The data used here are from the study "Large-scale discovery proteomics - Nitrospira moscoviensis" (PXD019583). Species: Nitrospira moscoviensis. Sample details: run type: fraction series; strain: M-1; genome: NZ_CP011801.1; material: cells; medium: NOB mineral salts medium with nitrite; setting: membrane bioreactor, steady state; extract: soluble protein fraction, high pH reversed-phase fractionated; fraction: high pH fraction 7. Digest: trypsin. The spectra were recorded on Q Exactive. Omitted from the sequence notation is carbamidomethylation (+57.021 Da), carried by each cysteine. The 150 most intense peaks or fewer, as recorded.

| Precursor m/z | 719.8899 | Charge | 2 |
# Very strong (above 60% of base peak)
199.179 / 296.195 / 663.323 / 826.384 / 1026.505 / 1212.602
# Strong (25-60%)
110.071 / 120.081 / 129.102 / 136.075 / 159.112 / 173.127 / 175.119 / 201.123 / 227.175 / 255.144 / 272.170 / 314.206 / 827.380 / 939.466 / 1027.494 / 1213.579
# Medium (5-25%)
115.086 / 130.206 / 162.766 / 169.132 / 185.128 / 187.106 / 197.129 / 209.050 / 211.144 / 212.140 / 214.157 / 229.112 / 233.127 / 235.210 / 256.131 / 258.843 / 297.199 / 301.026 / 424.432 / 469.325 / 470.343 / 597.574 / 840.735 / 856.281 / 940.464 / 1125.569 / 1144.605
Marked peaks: [(136.075, "immonium Y"), (159.112, "int(SV-CO)"), (173.127, "int(LS-CO)"), (175.119, "y1"), (187.106, "int(SV)"), (199.179, "a2"), (201.123, "int(LS)"), (227.175, "b2"), (255.144, "y2-NH3"), (272.170, "y2"), (296.195, "b3-H2O"), (297.199, "b3-H2O isotope"), (314.206, "b3"), (663.323, "y5"), (826.384, "y6"), (939.466, "y7"), (940.464, "y7 isotope"), (1026.505, "y8"), (1125.569, "y9"), (1212.602, "y10")]
First choice: LLSVSIYPYMPR [99%]
Monoisotopic mass: 1437.7690 Da
Precursor error: -2.6 ppm
Share of listed intensity explained: 61%
Backbone bonds with an ion: 8 of 11
Observed mass: 1437.765 Da